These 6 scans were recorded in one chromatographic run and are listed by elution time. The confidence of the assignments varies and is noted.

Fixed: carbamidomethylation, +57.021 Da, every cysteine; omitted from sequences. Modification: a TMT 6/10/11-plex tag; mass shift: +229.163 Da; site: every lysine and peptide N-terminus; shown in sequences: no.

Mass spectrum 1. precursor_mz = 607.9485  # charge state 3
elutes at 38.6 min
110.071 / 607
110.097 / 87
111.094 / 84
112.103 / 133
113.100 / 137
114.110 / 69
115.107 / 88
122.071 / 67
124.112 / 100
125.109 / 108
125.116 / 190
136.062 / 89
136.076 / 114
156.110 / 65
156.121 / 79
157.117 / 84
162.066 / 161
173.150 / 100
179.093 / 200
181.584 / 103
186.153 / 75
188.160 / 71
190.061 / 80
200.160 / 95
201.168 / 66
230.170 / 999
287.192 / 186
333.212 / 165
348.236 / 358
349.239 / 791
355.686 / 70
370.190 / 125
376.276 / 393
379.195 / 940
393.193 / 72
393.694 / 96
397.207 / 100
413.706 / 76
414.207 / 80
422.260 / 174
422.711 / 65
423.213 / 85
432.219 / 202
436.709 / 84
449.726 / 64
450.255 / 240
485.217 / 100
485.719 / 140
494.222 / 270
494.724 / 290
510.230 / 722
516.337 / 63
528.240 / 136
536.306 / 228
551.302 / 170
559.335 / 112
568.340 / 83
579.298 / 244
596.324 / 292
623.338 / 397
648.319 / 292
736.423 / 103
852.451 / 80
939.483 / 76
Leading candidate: GYES(+79.97)HSDISCK selected as M+1
Reliability: 0.95
Formula: C68[13C]8H120N17[15N]2O28PS
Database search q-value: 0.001
From protein: Sox C-terminal domain-containing protein (PF3D7_1138000, Q8IHY4)
Labelled peaks: immonium H at 110.071; immonium Y at 136.076; tag ion at 230.170; b1+ at 287.192; y1+ at 376.276; b5-H3PO4++ at 393.193; b5-H3PO4++ iso1 at 393.694; a2+ at 422.260; b6-H3PO4++ at 436.709; b2+ at 450.255; b7-H3PO4++ at 494.222; b7-H3PO4++ iso1 at 494.724; y2+ at 536.306; a3+ at 551.302; b3+ at 579.298; y3+ at 623.338; b4-H3PO4+ at 648.319; y4+ at 736.423

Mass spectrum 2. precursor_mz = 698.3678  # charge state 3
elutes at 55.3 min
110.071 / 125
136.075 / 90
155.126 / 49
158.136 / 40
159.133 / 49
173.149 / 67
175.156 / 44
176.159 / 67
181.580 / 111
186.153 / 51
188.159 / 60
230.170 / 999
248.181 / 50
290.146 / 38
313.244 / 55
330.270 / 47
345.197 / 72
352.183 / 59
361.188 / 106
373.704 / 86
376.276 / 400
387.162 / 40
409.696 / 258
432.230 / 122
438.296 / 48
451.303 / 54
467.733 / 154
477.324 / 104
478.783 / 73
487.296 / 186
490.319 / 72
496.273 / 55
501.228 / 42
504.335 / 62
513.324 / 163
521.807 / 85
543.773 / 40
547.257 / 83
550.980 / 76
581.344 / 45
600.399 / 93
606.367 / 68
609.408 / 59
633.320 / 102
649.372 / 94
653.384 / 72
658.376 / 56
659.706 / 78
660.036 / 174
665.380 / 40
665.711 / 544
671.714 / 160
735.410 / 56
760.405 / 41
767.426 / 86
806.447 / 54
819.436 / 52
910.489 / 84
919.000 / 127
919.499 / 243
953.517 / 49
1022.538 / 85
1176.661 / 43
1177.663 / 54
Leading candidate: DRKN(+0.98)S(+79.97)FAEETK
Reliability: 0.90
Formula: C79[13C]12H149N19[15N]3O31P
From protein: RanBD1 domain-containing protein (PF3D7_0404300, Q8I1Y6)
Labelled peaks: tag ion at 230.170; b1+ at 345.197; y1+ at 376.276; y2+ at 477.324; b4-NH3++ at 478.783; b4++ at 487.296; b5-H3PO4++ at 521.807; y3+ at 606.367; prec-H3PO4+++ at 665.711; y4+ at 735.410; y5+ at 806.447; y6+ at 953.517; y7-H3PO4+ at 1022.538

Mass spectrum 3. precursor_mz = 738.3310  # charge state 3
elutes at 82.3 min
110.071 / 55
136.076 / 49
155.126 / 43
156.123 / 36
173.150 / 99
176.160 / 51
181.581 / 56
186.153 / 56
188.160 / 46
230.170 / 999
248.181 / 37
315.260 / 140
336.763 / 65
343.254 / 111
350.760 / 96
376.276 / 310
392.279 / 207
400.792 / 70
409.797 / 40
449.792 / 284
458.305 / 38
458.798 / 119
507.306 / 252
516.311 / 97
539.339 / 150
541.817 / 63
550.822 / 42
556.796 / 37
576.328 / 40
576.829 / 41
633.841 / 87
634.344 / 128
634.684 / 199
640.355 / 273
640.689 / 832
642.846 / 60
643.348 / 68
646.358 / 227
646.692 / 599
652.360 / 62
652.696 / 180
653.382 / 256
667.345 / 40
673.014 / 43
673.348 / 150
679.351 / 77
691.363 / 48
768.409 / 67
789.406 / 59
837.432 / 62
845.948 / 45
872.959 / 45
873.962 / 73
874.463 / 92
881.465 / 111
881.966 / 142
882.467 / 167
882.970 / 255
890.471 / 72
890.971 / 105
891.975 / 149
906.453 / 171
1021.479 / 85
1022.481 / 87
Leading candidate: IKT(+79.97)DDS(+79.97)S(+79.97)DNYK
Reliability: 0.98
Formula: C77[13C]12H147N17[15N]3O38P3
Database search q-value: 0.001
From protein: DnaJ protein, putative (PF3D7_1005600, C6S3C2)
Labelled peaks: immonium Y at 136.076; tag ion at 230.170; a1+ at 315.260; b1+ at 343.254; b2++ at 350.760; y1+ at 376.276; b3-H3PO4++ at 392.279; b4-H3PO4++ at 449.792; b5-H3PO4++ at 507.306; y2+ at 539.339; y3+ at 653.382; y4+ at 768.409; y5-H3PO4+ at 837.432

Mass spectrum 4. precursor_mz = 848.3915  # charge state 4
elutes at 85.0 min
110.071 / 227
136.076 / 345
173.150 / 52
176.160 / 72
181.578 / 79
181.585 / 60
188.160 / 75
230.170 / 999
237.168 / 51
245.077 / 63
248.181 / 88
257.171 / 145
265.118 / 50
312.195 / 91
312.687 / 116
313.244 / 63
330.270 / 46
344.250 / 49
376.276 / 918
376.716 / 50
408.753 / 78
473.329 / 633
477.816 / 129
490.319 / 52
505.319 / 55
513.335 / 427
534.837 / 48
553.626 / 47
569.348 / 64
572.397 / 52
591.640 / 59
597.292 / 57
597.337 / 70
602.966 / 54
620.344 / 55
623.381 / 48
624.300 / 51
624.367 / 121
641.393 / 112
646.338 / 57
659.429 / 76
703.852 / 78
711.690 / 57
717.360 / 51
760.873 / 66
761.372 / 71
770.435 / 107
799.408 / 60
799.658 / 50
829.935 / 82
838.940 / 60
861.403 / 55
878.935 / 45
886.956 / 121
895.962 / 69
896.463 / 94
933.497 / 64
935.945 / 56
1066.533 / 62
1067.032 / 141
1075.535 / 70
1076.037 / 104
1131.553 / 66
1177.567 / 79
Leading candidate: RQKT(+79.97)NS(+79.97)YNEDNLMDEYEQHK selected as M+1
Reliability: 0.45
Also possible: RQKT(+79.97)NSY(+79.97)NEDNLMDEYEQHK selected as M+1 (0.40); RQKT(+79.97)NSYNEDNLMDEY(+79.97)EQHK selected as M+1 (0.10)
The doubt is over which residue is modified.
From protein: Bromodomain protein 2, putative (PF3D7_1212900, Q8I5S4)
Labelled peaks, taking the likeliest candidate: immonium H at 110.071; immonium Y at 136.076; tag ion at 230.170; y2++ at 257.171; y3-NH3++ at 312.687; y1+ at 376.276; y4-H2O++ at 376.716; b4-H3PO4++ at 477.816; y2+ at 513.335; b5-H3PO4++ at 534.837; y3-H2O+ at 623.381; y3-NH3+ at 624.367; y3+ at 641.393; y4+ at 770.435; y5+ at 933.497; b11-H3PO4++ at 935.945; y7+ at 1177.567

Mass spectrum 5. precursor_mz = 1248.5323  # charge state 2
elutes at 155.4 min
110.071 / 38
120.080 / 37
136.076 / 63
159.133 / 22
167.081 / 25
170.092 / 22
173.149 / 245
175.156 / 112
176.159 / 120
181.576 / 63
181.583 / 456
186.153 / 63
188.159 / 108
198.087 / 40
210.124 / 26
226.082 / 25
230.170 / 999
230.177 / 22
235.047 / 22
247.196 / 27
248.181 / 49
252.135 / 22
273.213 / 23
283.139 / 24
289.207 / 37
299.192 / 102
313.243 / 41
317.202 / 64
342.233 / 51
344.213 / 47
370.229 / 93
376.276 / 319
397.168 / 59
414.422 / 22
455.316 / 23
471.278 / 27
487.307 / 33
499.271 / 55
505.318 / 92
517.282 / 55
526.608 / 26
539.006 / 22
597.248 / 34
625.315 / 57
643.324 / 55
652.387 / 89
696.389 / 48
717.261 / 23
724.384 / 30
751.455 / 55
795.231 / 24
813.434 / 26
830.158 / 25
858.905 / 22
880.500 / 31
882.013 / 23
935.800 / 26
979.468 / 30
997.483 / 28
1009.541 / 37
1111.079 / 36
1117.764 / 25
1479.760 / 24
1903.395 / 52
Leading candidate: S(+79.97)AEGSVAS(+79.97)DIT(+79.97)EEVFEK
Reliability: 0.95
Formula: C92[13C]8H163N20[15N]2O45P3
From protein: Uncharacterized protein (PF3D7_1312800, Q8IEJ4)
Labelled peaks: immonium F at 120.080; tag ion at 230.170; b2-H3PO4+ at 370.229; y1+ at 376.276; b1+ at 397.168; y2-H2O+ at 487.307; b3-H3PO4+ at 499.271; y2+ at 505.318; b3+ at 597.248; b5-H3PO4+ at 643.324; y3+ at 652.387; y4+ at 751.455; b7-H3PO4+ at 813.434; y5+ at 880.500; y6+ at 1009.541

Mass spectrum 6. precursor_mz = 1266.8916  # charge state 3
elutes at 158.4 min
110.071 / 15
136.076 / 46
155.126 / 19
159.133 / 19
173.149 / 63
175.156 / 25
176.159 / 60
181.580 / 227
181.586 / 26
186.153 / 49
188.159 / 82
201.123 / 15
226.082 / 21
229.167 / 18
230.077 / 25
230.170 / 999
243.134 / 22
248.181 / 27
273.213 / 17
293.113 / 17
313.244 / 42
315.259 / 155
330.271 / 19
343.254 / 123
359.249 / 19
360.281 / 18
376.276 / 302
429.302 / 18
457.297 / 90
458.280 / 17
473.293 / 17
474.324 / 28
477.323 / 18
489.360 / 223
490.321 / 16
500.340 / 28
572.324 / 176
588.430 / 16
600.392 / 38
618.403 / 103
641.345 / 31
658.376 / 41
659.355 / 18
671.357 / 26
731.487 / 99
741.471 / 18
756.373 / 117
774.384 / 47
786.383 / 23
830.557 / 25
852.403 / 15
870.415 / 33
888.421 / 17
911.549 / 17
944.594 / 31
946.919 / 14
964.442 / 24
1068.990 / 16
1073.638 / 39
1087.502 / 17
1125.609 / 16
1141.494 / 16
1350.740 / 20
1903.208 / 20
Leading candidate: INDSDNS(+79.97)S(+79.97)DDS(+79.97)EKDLDNYENVLELK
Reliability: 0.80
Labelled peaks: immonium Y at 136.076; internal ND at 230.077; tag ion at 230.170; internal LE at 243.134; internal YE at 293.113; a1+ at 315.259; b1+ at 343.254; y1-NH3+ at 359.249; y1+ at 376.276; a2+ at 429.302; b2+ at 457.297; internal KD at 473.293; y2+ at 489.360; b3+ at 572.324; y3-H2O+ at 600.392; y3+ at 618.403; b4-H2O+ at 641.345; b4+ at 659.355; y4+ at 731.487; b5-H2O+ at 756.373; b5+ at 774.384; y5+ at 830.557; b6-H2O+ at 870.415; b6+ at 888.421; y6+ at 944.594; y7+ at 1073.638; y9+ at 1350.740

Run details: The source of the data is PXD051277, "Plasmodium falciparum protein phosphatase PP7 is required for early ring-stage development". Sample species: Plasmodium falciparum 3D7. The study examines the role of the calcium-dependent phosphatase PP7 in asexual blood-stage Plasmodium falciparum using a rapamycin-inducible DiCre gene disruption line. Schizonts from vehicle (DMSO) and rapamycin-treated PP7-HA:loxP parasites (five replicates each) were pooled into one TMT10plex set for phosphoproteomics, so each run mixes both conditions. Experimental condition: strain: 3D7 DiCre PP7-HA:loxP; material: schizonts (saponin-lysed parasite pellet); medium: RPMI 1640 with Albumax II in human erythrocytes; extract: SMOAC phosphopeptide enrichment, basic reversed-phase fractionation; tmt channels: vehicle (DMSO) vs rapamycin-induced PP7 disruption, 5 each; fraction: fraction 4. Proteolytic enzyme: trypsin. Fragmentation was carried out by HCD, with Orbitrap Eclipse as the instrument.